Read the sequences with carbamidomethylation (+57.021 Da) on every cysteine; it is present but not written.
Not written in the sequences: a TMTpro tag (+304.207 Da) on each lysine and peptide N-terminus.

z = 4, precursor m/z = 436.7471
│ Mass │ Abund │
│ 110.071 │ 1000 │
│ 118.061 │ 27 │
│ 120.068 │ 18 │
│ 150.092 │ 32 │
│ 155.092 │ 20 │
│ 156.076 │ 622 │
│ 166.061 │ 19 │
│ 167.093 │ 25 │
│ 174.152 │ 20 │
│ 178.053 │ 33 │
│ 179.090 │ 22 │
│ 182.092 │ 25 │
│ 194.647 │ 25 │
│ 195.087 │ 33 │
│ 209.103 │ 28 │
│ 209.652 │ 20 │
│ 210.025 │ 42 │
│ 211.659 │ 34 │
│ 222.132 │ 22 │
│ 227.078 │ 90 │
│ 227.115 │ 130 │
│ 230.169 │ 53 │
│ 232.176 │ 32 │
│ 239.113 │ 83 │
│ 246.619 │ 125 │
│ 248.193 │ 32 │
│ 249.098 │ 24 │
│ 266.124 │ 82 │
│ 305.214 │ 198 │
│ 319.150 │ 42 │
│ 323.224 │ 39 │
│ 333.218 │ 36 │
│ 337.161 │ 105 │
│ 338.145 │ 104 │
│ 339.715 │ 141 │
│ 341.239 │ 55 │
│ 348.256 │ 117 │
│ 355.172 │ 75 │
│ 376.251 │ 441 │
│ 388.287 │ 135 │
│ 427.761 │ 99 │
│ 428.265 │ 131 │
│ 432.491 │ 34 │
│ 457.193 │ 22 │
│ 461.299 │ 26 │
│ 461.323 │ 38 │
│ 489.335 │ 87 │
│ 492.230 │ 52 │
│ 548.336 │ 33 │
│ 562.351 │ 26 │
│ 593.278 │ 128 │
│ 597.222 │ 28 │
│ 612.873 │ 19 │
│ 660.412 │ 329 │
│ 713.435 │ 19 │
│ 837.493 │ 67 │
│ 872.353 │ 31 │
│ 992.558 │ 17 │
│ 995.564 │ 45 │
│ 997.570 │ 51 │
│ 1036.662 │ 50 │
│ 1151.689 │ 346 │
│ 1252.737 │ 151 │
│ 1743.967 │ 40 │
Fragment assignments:
  156.076 y1 +H
  227.115 y2 +A
  355.172 y3 +Q
  492.230 y4 +H
  246.619 y4 2+
  593.278 y5 +T
  376.251 b1 +A
  489.335 b2 +I
  461.323 b3 2+ +K
  1036.662 b4 +D
  1151.689 b5 +D
  1252.737 b6 +T
  209.103 y2-H2O
  337.161 y3-H2O
  338.145 y3-NH3
  348.256 a1
  432.491 parent-NH3 4+
  1743.967 parent
  239.113 internal TH
  266.124 internal HQ
  548.336 internal KD
  110.071 Imm-H
  305.214 cleaved tag
ID: AIKDDTHQAH [near certain, 99%]
Modifications: only the fixed ones | Elemental formula: C63[13C]14H124N18[15N]4O23 | Calculated monoisotopic mass: 1742.9561 Da | Error: +1.8 ppm | Bond coverage: 9 of 9 | Peptide ends: one end was not made by the enzyme | Residues the ladder does not order: none

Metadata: Enzymatic digestion was performed using trypsin. The peptides were measured on Orbitrap Exploris 480. Fragments with a clear isotope pattern were recalculated as singly charged ions.